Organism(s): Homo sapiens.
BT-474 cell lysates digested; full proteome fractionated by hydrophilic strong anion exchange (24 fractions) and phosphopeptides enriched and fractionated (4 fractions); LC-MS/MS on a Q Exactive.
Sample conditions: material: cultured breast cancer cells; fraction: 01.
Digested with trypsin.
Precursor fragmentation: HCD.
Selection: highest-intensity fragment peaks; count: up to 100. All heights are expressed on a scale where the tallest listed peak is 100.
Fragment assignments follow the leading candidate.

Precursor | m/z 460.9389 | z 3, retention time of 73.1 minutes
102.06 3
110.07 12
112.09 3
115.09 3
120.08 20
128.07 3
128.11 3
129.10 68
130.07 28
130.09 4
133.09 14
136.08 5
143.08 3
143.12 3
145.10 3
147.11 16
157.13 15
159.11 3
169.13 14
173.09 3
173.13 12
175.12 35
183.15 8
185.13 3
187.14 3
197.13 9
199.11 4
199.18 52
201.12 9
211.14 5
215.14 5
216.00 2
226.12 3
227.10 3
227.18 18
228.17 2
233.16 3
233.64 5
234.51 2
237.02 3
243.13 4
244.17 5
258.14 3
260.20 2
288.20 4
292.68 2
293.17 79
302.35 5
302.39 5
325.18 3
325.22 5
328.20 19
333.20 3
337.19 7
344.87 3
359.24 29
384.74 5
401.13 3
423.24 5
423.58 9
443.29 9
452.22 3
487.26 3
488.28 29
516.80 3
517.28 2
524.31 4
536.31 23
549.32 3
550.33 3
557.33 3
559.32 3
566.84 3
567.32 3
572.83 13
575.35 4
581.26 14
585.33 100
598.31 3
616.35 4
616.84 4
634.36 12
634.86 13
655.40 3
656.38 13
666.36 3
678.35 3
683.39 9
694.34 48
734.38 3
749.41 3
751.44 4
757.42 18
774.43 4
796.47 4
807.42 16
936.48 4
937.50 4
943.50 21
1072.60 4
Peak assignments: 175.12 y1 +R; 288.20 y2 +L; 359.24 y3 +A; 488.28 y4 +E; 585.33 y5 +P; 293.17 y5++; 656.38 y6 +A; 757.42 y7 +T; 943.50 y8 +W; 536.31 y9++ +K; 634.36 y11++ +PV; 423.24 y11+++; 211.14 b2 +LP; 796.47 b7; 183.15 a2; 325.22 PVK internal; 683.39 PVKWTA internal; 102.06 immonium E; 112.09 immonium R-NH3; 634.86 y11++ isotope
Possible identities:
* LPVKWTAPEALR (weak, 50%)
* LPVKWTAPEAIR (weak, 50%)